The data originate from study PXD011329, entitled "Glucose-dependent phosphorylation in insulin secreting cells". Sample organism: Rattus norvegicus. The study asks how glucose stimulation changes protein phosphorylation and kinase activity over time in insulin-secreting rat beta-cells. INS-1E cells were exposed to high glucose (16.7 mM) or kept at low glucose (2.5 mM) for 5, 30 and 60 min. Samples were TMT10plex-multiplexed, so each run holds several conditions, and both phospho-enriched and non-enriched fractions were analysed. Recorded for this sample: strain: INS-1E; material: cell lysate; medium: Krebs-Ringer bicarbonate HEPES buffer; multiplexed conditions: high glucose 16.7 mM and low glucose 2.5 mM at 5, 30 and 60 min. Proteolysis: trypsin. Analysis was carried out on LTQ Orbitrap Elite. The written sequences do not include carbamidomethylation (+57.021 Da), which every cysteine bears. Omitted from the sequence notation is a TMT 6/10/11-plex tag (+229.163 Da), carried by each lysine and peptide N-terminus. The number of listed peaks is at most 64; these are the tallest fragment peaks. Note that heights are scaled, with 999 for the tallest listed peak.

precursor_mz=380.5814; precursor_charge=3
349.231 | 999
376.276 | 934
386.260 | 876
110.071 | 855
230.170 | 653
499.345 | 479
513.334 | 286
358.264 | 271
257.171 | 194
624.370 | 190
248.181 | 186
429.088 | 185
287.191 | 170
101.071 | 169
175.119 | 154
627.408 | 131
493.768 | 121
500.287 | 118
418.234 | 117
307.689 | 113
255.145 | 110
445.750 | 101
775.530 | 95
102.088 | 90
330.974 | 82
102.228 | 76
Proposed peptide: VGVAAHK - high
Modified residues: only the fixed ones
Theoretical neutral mass: 1138.7228 Da
Bonds covered: 3 of 6
Organism: Rattus norvegicus
Order not fixed by the main ion series: V1-G2, V3-A5
Identified fragments: y1 376.276 | y2 513.334 | y2^2 257.171 | b2 386.260 | b5 627.408 | a2 358.264 | imm H 110.071 | tag ion 230.170